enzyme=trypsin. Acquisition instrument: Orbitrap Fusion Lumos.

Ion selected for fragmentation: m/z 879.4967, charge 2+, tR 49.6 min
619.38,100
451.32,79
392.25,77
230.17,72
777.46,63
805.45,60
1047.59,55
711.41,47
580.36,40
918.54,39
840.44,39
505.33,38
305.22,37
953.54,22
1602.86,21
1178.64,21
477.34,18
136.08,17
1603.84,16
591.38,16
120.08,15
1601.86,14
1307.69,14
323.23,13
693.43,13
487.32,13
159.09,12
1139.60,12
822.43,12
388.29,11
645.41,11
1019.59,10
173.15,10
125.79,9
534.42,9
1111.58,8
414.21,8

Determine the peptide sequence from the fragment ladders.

For the precursor at m/z 879.4967 in charge state 2+, the neutral mass is 1756.979 Da.

The y series goes from the C-terminus, and its starting value is water plus a proton (19.018):
y1 451.32: +432.30 = K(+304.21)
y2 580.36: +129.04 = E
y3 711.41: +131.05 = M
y4 840.44: +129.03 = E
y5 953.54: +113.10 = L/I
y6 1139.60: +186.06 = W
MH+ - last y ion: 618.39 = a gap (residues unknown)

b series (read from the N-terminus; start 1.007, a proton):
b1 392.25: +391.24 = S with the terminal +304.21
b2 505.33: +113.08 = L/I
b3 619.38: +114.05 = N
b4 805.45: +186.07 = W
b5 918.54: +113.09 = L/I
b6 1047.59: +129.05 = E
b7 1178.64: +131.05 = M
b8 1307.69: +129.05 = E
How far from the last b ion to MH+ minus water? 432.29 = K(+304.21)

Record: peptide [TMTpro]-SLNWLEMEK[TMTpro], matched; mass 1756.968 Da, calculated. The mass differences alone cannot distinguish L from I.

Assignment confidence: 0.99
Peaks accounted for: 619.38 -> b3; 451.32 -> y1; 392.25 -> b1; 777.46 -> a4; 805.45 -> b4; 1047.59 -> b6; 711.41 -> y3; 580.36 -> y2; 918.54 -> b5; 840.44 -> y4; 505.33 -> b2; 305.22 -> cleaved tag; 953.54 -> y5; 1178.64 -> b7; 477.34 -> a2; 591.38 -> a3; 1307.69 -> b8; 487.32 -> b2-H2O; 159.09 -> immonium W; 1139.60 -> y6; 822.43 -> y4-H2O; 1019.59 -> a6